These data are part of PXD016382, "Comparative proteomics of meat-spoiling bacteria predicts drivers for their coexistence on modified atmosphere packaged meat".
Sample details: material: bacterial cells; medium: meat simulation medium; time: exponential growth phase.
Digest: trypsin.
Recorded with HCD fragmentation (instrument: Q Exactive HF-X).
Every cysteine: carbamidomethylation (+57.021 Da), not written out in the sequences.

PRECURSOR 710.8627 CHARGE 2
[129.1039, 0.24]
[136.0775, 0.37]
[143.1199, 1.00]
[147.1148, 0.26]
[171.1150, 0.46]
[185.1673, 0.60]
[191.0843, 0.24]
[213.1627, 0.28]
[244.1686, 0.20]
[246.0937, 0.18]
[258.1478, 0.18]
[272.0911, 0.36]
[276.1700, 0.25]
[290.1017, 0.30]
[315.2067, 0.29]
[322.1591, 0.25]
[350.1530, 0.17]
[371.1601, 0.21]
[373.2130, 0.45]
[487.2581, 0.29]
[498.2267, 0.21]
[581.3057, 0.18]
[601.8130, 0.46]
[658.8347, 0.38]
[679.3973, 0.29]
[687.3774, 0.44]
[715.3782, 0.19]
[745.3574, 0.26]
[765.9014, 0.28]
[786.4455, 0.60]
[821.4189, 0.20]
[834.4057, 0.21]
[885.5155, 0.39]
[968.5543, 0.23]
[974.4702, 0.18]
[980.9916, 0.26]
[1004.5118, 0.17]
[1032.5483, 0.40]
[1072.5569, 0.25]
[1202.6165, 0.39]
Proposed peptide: SDSVM[Oxidation]VVTVNPEK, probability 99%
PTMs: oxidation on M5
Formula: C59H101N15O23S
Precursor error: +13.6 ppm
Intensity explained: 38%
Cleavages seen: 8 of 12
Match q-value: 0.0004
Precursor neutral mass: 1419.711 Da
Residues the ladder does not order: S1-S3, T8-V9, P11-E12
Ion assignments:
[129.1039, 0.24] <y1-H2O>
[136.0775, 0.37] <none>
[143.1199, 1.00] <none>
[147.1148, 0.26] <y1>
[171.1150, 0.46] <none>
[185.1673, 0.60] <none>
[191.0843, 0.24] <none>
[213.1627, 0.28] <none>
[244.1686, 0.20] <none>
[246.0937, 0.18] <none>
[258.1478, 0.18] <y2-H2O>
[272.0911, 0.36] <b3-H2O>
[276.1700, 0.25] <none>
[290.1017, 0.30] <b3>
[315.2067, 0.29] <none>
[322.1591, 0.25] <none>
[350.1530, 0.17] <none>
[371.1601, 0.21] <b4-H2O>
[373.2130, 0.45] <y3>
[487.2581, 0.29] <y4>
[498.2267, 0.21] <none>
[581.3057, 0.18] <none>
[601.8130, 0.46] <none>
[658.8347, 0.38] <y12-NH3++>
[679.3973, 0.29] <none>
[687.3774, 0.44] <y6>
[715.3782, 0.19] <none>
[745.3574, 0.26] <none>
[765.9014, 0.28] <none>
[786.4455, 0.60] <y7>
[821.4189, 0.20] <none>
[834.4057, 0.21] <none>
[885.5155, 0.39] <y8>
[968.5543, 0.23] <y9-CH4SO>
[974.4702, 0.18] <none>
[980.9916, 0.26] <none>
[1004.5118, 0.17] <none>
[1032.5483, 0.40] <y9>
[1072.5569, 0.25] <none>
[1202.6165, 0.39] <none>